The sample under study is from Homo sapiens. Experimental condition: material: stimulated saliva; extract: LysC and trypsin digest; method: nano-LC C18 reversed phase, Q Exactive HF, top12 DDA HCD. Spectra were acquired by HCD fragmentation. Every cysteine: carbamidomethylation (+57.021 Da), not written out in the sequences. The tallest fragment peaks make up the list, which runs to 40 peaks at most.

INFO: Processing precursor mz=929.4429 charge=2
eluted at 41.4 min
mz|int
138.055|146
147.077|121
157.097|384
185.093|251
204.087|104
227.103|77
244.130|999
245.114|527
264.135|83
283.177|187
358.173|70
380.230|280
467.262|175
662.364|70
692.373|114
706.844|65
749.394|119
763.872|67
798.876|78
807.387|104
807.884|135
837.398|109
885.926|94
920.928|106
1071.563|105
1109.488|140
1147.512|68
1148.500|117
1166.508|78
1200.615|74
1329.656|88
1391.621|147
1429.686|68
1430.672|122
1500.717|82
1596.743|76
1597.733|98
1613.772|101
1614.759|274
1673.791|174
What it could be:
#1 SPPGKPQGPPQQ(+0.98)EGNNPQ (95%)
Explained intensity: 76%
Backbone bonds with an ion: 10 of 17
Residues the ladder does not order: P3-K5, P6-Q7, P9-Q11, Q12-E13, G14-N15
Identified fragments:
y2: 244.130
a2: 157.097
internal PPGK: 380.230
b16: 1614.759
b2: 185.093
internal PGK: 283.177
b5: 467.262
y16: 1673.791
y13: 1391.621
y10: 1109.488
b16^2+: 807.884
y1: 147.077
b8: 749.394
y11-H2O: 1148.500
b7: 692.373
y16^2+: 837.398
precursor-NH3^2+: 920.928
b11: 1071.563
b16-NH3: 1597.733
y17^2+: 885.926
b13: 1329.656
b3-H2O: 264.135
b15: 1500.717
b16-H2O^2+: 798.876
y11: 1166.508
y2-NH3: 227.103
b16-H2O: 1596.743
y3: 358.173